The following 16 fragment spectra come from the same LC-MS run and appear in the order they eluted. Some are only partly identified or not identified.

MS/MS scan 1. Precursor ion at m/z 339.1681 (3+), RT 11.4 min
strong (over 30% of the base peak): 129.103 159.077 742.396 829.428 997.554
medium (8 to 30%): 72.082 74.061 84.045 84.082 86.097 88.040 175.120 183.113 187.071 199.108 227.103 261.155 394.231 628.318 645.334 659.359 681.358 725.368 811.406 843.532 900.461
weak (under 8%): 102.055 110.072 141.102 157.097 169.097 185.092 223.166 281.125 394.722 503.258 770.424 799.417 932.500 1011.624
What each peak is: none made
Proposed peptide: no peptide assigned
Observed mass: 1014.482 Da

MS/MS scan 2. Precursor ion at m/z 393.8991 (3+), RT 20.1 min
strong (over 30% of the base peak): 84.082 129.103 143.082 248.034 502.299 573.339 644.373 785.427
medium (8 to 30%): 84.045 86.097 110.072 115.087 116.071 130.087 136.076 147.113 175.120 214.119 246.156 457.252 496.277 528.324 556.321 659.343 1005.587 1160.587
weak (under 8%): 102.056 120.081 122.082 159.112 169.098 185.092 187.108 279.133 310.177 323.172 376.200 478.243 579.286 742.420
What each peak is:
  147.113 y1 +K
  310.177 y2 +Y
  496.277 y4 +SV
  457.252 b4
  556.321 b5 +V
  129.103 y1-18
  130.087 y1-17
  528.324 a5
  84.082 imm K-17
  136.076 imm Y
Proposed peptide: RVSNVKSVYK
Probability: 0.90
Next best: -
Organism: Homo sapiens
Observed mass: 1178.675 Da

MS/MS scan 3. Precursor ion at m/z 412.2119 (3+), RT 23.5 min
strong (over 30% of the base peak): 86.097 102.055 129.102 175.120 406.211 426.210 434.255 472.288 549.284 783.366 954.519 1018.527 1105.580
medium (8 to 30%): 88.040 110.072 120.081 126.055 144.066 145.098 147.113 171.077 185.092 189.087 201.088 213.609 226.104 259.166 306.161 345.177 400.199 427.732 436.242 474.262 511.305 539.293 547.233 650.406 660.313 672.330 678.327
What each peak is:
  147.113 y1 +K
  434.255 y3 +MR
  549.284 y4 +D
  678.327 y5 +E
  474.262 y7^2 +RI
  1105.580 y9 +SA
  129.102 y1-18
  660.313 y5-18
  426.210 b4-18
  213.609 b4-18^2
  539.293 b5-18
  783.366 b7-18
  102.055 a1
  189.087 a2
  406.211 precursor-18^3
  86.097 imm L/I
  88.040 imm D
Proposed peptide: ESARIEDMRK
Probability: 0.99
Next best: -
Organism: Homo sapiens
Observed mass: 1233.614 Da

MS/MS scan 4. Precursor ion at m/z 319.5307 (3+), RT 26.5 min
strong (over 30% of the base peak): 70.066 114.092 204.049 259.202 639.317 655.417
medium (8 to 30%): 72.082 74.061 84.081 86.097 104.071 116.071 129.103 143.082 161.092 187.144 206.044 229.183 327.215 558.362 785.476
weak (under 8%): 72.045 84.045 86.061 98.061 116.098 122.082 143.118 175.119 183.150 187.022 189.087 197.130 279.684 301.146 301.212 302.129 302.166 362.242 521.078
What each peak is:
  74.061 y1^2 +K
  362.242 y3 +KS
  558.362 y5 +PV
  279.684 y5^2
  655.417 y6 +P
  189.087 b2 +ST
  129.103 y1-18
  161.092 a2
  70.066 imm P
  72.082 imm V
  84.081 imm K-17
  86.097 imm L/I
Proposed peptide: STLPPVKSK
Probability: 0.60
Next best: something else (0.40)
Observed mass: 955.570 Da

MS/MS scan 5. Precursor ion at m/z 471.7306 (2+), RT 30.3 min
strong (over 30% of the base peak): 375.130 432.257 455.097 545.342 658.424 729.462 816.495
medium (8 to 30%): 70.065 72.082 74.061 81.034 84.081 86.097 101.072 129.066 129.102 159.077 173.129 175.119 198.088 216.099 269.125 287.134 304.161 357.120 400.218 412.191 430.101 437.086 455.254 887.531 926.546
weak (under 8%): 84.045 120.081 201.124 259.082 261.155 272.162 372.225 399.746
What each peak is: none made
Proposed peptide: none found
Observed mass: 941.447 Da

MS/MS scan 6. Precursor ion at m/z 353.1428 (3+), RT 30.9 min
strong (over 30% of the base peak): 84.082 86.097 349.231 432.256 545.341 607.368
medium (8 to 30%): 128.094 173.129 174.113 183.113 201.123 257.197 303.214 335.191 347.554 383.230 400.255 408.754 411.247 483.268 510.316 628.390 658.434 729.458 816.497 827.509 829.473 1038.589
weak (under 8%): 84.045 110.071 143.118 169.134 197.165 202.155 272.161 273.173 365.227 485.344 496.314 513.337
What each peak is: none made
Proposed peptide: not identified
Observed mass: 1056.407 Da
A peptide near this m/z would explain some peaks: KISAIIEKR/3 at m/z 353.23, with y2 303.214, b4 400.255, y3 432.256, b5 513.337, y4 545.341, y6 729.458, y7 816.497

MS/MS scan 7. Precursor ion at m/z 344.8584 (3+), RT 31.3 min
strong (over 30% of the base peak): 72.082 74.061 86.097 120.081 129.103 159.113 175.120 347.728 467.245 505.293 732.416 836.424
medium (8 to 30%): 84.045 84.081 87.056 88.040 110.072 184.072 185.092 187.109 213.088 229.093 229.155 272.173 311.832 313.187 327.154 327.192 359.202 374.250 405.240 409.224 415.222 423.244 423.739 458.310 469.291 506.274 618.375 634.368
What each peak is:
  175.120 y1 +R
  374.250 y3 +AK
  505.293 y4 +M
  618.375 y5 +L
  732.416 y6 +N
  423.739 y7^2 +N
  187.109 b2 +SV
  415.222 y7-17^2
  159.113 a2
  229.093 internal-NN
  72.082 imm V
  84.081 imm K-17
  86.097 imm L/I
  87.056 imm N
Proposed peptide: SVNNLMAKR
Probability: 0.90
Next best: -
Organism: Homo sapiens
Observed mass: 1031.553 Da

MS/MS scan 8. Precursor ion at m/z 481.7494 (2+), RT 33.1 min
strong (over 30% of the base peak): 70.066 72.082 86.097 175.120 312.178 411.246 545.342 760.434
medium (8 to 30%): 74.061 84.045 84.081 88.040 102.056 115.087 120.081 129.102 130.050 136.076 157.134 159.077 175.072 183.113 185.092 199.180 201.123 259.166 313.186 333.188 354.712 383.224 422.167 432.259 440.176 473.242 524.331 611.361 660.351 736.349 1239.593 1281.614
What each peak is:
  175.120 y1 +R
  333.188 y3 +SA
  432.259 y4 +V
  545.342 y5 +L
  760.434 y7 +SQ
  88.040 a1
  175.072 a2
  473.242 precursor-17^2
  72.082 imm V
  84.045 imm Q-17
  86.097 imm L/I
Proposed peptide: DSSQLVSAR
Probability: 0.90
Next best: -
Organism: Homo sapiens
Observed mass: 961.484 Da

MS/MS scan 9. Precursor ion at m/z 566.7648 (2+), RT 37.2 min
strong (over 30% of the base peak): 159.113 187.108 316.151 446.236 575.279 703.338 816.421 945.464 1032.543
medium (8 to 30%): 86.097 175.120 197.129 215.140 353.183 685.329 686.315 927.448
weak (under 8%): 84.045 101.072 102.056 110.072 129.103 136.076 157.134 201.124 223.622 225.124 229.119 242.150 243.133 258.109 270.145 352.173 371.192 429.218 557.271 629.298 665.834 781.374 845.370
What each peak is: none made
Proposed peptide: unknown
Observed mass: 1131.515 Da
A peptide near this m/z would explain some peaks: SVEIQEPSSR/2 at m/z 566.29, with y1 175.120, b2 187.108, b3 316.151, y4 446.236, y5 575.279, y6 703.338, y7 816.421, y8 945.464

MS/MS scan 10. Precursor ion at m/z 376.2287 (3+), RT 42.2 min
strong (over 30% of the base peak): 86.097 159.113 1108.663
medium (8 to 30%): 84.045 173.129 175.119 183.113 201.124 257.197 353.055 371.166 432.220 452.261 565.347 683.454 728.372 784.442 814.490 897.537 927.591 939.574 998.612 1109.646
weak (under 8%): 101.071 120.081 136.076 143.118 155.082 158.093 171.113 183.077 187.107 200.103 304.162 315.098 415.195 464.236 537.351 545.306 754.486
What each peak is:
  175.119 y1 +R
  304.162 y2 +E
  432.220 y3 +Q
  545.306 y4 +I
  814.490 y6 +RI
  998.612 y8 +AI
  200.103 b2 +QA
  158.093 y1-17
  415.195 y3-17
  183.077 b2-17
  452.261 b4-17
  565.347 b5-17
  101.071 a1
  84.045 imm E-18
  86.097 imm L/I
Proposed peptide: QAIRIIQER
Probability: 0.99
Next best: -
Organism: Homo sapiens
Observed mass: 1125.664 Da

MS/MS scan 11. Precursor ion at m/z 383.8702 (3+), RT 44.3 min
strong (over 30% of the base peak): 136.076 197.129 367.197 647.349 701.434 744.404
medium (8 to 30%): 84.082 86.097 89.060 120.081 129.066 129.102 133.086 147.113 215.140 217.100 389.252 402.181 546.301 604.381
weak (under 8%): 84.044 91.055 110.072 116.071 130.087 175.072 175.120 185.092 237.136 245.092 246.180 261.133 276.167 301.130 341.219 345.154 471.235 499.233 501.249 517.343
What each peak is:
  147.113 y1 +K
  246.180 y2 +V
  546.301 y4 +YH
  647.349 y5 +T
  744.404 y6 +P
  129.102 y1-18
  130.087 y1-17
  215.140 a2
  237.136 internal-HV
  301.130 internal-YH
  84.044 imm E-18
  84.082 imm K-17
  86.097 imm L/I
  110.072 imm H
  136.076 imm Y
Proposed peptide: EIYPTYHVK
Probability: 0.90
Next best: -
Organism: Homo sapiens
Observed mass: 1148.589 Da

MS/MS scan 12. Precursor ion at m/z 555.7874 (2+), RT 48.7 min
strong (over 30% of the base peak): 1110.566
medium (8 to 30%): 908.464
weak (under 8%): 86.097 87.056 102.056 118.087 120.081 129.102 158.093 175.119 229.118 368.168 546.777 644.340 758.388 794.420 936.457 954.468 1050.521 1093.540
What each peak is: none made
Proposed peptide: unassigned
Observed mass: 1109.560 Da

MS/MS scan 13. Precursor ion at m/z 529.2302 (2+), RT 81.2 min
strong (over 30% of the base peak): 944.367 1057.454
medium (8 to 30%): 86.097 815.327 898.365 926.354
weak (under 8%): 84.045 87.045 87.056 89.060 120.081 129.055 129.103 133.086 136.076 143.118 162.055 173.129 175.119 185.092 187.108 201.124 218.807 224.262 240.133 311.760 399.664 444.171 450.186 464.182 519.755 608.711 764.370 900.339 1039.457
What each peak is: none made
Proposed peptide: no confident match
Observed mass: 1056.446 Da

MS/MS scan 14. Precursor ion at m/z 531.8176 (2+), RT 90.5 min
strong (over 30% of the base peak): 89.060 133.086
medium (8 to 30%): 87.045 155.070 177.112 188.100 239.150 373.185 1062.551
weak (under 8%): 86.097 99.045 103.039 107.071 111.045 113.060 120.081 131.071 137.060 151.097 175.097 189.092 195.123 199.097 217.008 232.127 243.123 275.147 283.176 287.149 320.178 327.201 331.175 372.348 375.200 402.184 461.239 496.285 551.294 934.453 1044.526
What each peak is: none made
Proposed peptide: not identified
Observed mass: 1061.621 Da

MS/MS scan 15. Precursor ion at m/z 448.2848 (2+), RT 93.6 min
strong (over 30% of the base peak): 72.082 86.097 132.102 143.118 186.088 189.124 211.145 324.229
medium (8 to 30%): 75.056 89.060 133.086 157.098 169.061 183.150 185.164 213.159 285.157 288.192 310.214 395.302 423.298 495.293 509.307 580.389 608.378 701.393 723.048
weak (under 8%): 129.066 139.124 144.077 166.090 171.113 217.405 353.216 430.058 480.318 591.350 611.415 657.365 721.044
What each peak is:
  132.102 y1 +I
  189.124 y2 +G
  288.192 y3 +V
  611.415 y6 +PLI
  186.088 b2 +GQ
  285.157 b3 +V
  495.293 b5 +PL
  608.378 b6 +I
  171.113 y2-18
  169.061 b2-17
  591.350 b6-17
  157.098 internal-VG
  183.150 internal-PL-28
  185.164 internal-IV-28
  211.145 internal-PL
  213.159 internal-IV
  310.214 internal-VPL
  324.229 internal-PLI
  423.298 internal-VPLI
  480.318 internal-PLIVG
  72.082 imm V
  86.097 imm L/I
Proposed peptide: GQVPLIVGI
Probability: 0.90
Next best: -
Organism: Homo sapiens
Observed mass: 894.555 Da

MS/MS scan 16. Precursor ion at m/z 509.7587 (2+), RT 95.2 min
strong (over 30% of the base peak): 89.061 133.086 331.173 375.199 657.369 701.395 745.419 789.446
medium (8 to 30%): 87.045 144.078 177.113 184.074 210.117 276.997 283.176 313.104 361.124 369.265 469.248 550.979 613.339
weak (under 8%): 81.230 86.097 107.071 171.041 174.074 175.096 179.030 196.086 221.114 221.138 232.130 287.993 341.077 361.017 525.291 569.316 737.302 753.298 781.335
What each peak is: none made
Proposed peptide: no reliable match
Observed mass: 1017.503 Da

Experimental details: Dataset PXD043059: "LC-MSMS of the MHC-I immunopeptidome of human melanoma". The sample is from Homo sapiens. Sample details: extract: MHC class I immunoprecipitated peptides. The peptides under study were measured in the absence of a protease digestion step. Mass spectrometer used: orbitrap.